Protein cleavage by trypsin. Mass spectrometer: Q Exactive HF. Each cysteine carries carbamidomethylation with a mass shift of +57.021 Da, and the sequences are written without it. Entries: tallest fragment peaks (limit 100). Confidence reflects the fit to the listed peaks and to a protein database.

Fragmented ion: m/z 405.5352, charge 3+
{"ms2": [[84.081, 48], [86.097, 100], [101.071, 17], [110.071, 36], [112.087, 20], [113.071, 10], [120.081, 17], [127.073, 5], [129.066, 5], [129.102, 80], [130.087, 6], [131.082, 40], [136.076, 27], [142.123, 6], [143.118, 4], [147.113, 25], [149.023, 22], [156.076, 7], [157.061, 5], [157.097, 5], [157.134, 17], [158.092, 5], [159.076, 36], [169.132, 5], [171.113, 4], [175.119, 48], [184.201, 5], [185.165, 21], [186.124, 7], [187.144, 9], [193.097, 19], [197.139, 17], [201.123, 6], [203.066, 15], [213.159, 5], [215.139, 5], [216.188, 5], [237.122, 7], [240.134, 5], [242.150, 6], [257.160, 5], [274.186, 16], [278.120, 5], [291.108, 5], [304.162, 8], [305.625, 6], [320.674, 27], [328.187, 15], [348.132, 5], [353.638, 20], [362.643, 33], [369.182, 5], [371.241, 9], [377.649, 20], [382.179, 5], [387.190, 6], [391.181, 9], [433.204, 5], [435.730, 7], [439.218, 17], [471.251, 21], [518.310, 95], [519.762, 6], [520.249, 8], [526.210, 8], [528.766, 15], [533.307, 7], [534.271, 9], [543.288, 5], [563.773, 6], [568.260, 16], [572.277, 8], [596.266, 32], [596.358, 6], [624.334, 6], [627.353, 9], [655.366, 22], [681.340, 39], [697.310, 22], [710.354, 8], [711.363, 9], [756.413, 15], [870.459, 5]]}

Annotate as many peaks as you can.
y1 = 175.119, y2 = 274.186, y4 = 518.310, y5 = 655.366, y5(2+) = 328.187, y6 = 756.413, y7 = 870.459, y7(2+) = 435.730, y8(2+) = 471.251, y9(2+) = 528.766, y10(2+) = 572.277, b2 = 159.076, y1-NH3 = 158.092, y2-NH3 = 257.160, y9-H2O(2+) = 519.762, y9-NH3(2+) = 520.249, y10-NH3(2+) = 563.773, a2 = 131.082, Imm-H = 110.071, Imm-R-NH3 = 112.087, Imm-F = 120.081

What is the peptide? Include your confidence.
ASDANTHPFVR
Est. probability: 0.99